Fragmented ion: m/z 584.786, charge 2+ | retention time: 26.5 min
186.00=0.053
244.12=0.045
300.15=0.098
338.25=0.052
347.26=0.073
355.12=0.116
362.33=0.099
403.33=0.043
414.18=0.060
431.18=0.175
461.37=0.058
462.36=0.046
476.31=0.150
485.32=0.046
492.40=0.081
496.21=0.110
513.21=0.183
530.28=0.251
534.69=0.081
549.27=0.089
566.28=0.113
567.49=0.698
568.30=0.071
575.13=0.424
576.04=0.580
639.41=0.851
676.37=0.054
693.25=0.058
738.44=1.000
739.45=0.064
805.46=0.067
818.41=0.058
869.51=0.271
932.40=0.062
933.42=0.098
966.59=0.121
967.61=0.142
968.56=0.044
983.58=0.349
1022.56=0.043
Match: ANNMVYETVK (very strong, 99%)
Mods: none
Elemental formula: C50H81N13O17S
Monoisotopic mass: 1167.5594 Da
Fragment ions: [(347.26, "y3"), (476.31, "y4"), (639.41, "y5"), (738.44, "y6"), (869.51, "y7"), (983.58, "y8"), (492.40, "y8²⁺"), (549.27, "y9²⁺"), (186.00, "b2"), (300.15, "b3"), (431.18, "b4"), (530.28, "b5"), (693.25, "b6"), (1022.56, "b9"), (966.59, "y8-NH3"), (414.18, "b4-NH3"), (513.21, "b5-NH3"), (676.37, "b6-NH3"), (805.46, "b7-NH3"), (403.33, "a4"), (576.04, "prec-H2O²⁺"), (739.45, "y6 M+1")]

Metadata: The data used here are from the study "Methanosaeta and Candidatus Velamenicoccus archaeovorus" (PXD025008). The peptides come from proteins digested with trypsin. Mass spectrometer LTQ Orbitrap Velos, fragmentation CID. Expect fragment mass errors of up to 0.5 m/z.